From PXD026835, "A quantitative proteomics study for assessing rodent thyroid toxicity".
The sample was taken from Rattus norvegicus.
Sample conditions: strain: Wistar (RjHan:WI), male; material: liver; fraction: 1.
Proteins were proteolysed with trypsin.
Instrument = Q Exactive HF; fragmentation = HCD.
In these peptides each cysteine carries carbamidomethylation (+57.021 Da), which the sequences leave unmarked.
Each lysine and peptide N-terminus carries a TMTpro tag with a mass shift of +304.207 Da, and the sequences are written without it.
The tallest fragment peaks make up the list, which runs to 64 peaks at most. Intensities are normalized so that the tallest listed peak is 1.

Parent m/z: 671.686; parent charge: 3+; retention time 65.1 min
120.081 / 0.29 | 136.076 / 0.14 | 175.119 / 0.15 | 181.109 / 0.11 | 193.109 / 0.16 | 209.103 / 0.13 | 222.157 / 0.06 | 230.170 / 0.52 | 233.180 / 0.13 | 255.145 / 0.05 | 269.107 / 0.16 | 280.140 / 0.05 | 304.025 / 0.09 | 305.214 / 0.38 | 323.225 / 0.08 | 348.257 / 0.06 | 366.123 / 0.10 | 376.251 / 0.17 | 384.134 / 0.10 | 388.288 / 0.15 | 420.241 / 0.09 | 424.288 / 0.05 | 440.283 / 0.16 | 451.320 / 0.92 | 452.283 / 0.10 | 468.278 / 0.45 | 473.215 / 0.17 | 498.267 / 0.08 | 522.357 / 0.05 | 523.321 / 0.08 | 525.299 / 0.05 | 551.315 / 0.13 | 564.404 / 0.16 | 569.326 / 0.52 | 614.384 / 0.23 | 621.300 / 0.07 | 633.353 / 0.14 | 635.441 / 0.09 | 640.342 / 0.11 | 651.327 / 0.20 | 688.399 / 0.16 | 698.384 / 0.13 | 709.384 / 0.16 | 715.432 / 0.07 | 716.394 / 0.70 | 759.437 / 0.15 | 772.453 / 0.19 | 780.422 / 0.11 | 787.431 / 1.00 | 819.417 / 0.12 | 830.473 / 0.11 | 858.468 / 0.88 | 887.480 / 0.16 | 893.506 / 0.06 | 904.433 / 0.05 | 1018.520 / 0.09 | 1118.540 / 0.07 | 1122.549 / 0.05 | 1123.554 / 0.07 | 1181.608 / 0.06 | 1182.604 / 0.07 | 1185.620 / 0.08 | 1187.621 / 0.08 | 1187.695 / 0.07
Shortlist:
* YTFAAHMDGTYK (confidence 0.99)
Modifications: only the fixed ones
Calculated mass: 2012.0323 Da
Intensity explained: 65%
Bond coverage: 11 of 11
Order not shown by the fragments: none
Matched peaks:
mz,ion
120.081,imm. F
136.076,imm. Y
181.109,internal AH-28
209.103,internal AH
269.107,internal HM
280.140,internal AAH
305.214,whole tag
384.134,internal HMD
440.283,a1
451.320,y1
468.278,b1
498.267,b6^2+
551.315,b2-18
569.326,b2
614.384,y2
621.300,b8^2+
688.399,a3
698.384,b3-18
715.432,y3
716.394,b3
759.437,a4
772.453,y4
787.431,b4
830.473,a5
858.468,b5
887.480,y5
1018.520,y6